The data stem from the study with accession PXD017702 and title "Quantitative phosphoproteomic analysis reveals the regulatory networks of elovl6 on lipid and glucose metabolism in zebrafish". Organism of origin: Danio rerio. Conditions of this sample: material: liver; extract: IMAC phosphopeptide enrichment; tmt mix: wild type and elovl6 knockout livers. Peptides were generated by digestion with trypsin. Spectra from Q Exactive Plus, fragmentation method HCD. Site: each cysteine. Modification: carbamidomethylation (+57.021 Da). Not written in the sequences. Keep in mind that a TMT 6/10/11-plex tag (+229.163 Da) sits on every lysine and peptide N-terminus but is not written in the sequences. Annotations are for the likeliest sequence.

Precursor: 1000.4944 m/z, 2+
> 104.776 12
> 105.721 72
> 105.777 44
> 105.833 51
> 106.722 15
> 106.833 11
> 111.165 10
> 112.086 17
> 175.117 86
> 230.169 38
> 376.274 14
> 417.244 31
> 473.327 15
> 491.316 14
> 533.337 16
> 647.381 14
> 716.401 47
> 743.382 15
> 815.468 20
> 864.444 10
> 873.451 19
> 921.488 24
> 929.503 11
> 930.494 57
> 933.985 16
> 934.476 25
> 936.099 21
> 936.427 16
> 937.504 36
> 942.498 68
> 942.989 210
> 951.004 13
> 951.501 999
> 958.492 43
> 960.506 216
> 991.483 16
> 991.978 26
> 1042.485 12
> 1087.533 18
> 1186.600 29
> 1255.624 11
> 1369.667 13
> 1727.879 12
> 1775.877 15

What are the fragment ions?
175.117 y_1, 417.244 y_3, 958.492 y_8, 1087.533 y_9, 1186.600 y_10, 533.337 b_2, 647.381 b_3, 1042.485 b_6, 1255.624 y_11-H3PO4, 1369.667 y_12-H3PO4, 716.401 b_4-H3PO4, 815.468 b_5-H3PO4, 743.382 b_11-H3PO4++, 1727.879 b_13-H3PO4, 864.444 b_13-H3PO4++, 951.501 prec-H3PO4++, 991.483 prec-H2O++, 991.978 prec-NH3++, 112.086 imm(R-NH3), 230.169 intact tag

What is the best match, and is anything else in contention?
FRNS[+79.9663]VEGLNQEIER (confidence 0.99)